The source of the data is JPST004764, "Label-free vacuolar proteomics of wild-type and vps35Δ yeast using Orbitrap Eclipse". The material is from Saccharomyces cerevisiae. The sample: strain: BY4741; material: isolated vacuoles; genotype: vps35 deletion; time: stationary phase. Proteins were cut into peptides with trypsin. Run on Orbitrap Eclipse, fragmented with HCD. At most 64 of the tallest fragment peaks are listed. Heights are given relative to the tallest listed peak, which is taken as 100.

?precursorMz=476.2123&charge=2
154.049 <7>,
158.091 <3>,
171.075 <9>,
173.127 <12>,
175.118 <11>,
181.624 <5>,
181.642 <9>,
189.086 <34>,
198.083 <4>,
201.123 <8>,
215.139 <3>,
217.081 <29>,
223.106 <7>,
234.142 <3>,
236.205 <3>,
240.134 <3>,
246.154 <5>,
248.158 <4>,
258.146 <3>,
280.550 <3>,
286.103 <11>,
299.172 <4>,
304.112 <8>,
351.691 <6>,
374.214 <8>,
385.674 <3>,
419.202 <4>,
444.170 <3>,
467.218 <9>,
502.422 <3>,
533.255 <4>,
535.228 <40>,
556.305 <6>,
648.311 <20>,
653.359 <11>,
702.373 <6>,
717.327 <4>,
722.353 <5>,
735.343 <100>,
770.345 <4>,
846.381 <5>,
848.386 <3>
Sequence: SESLC[+57.0215]Q[+0.9840]AR
Est. probability: 99%
Also possible: nothing close
Monoisotopic mass: 950.4127 Da
Mass error: -2.8 ppm
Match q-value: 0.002
Protein's organism: Saccharomyces cerevisiae
Observed mass: 950.410 Da
Stretches of unproven order: S1-E2, C5-Q6
Ions assigned:
158.091  y1-NH3
173.127  int(SL-CO)
175.118  y1
189.086  a2
201.123  int(SL)
217.081  b2
246.154  y2
286.103  b3-H2O
304.112  b3
535.228  y4
648.311  y5
717.327  y6-H2O
735.343  y6
846.381  y7-H2O